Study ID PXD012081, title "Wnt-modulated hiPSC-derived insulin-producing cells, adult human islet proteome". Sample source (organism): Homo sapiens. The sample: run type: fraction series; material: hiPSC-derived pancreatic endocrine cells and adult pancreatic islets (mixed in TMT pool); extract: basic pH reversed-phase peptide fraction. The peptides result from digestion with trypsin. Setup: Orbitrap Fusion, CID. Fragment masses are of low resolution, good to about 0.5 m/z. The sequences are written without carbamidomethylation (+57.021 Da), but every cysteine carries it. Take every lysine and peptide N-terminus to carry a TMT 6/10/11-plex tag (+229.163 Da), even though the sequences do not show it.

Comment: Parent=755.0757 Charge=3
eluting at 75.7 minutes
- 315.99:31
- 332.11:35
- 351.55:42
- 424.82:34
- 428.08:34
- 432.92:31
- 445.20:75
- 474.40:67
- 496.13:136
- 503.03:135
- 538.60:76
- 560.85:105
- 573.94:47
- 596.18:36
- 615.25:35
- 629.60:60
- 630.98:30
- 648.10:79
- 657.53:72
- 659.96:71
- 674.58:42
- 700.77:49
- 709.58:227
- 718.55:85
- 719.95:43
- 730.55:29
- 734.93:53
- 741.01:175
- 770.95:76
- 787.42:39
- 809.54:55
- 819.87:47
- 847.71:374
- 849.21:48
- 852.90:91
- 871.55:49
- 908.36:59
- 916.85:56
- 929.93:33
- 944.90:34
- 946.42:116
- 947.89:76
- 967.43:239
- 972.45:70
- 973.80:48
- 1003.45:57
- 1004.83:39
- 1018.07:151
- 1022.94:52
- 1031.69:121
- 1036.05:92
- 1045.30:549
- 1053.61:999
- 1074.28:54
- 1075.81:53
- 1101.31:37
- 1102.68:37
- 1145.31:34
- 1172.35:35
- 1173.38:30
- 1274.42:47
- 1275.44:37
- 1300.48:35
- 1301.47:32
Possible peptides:
1. TTQSAEVGAAETTLTELRR - firm
PTMs: only the fixed ones
Chemical formula: C91[13C]4H164N27[15N]O35
Theoretical neutral mass: 2262.2018 Da
Mass error: +1.5 ppm
Bonds covered: 8 of 18
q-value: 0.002
Interpreted peaks:
m/z 674.58: y(5)
m/z 630.98: y(11)^2
m/z 852.90: y(16)^2
m/z 916.85: y(17)^2
m/z 718.55: b(5)
m/z 847.71: b(6)
m/z 946.42: b(7)
m/z 1045.30: b(18)^2
m/z 657.53: y(5)-17
m/z 1036.05: b(18)-18^2
m/z 967.43: y(18)^2 or b(17)^2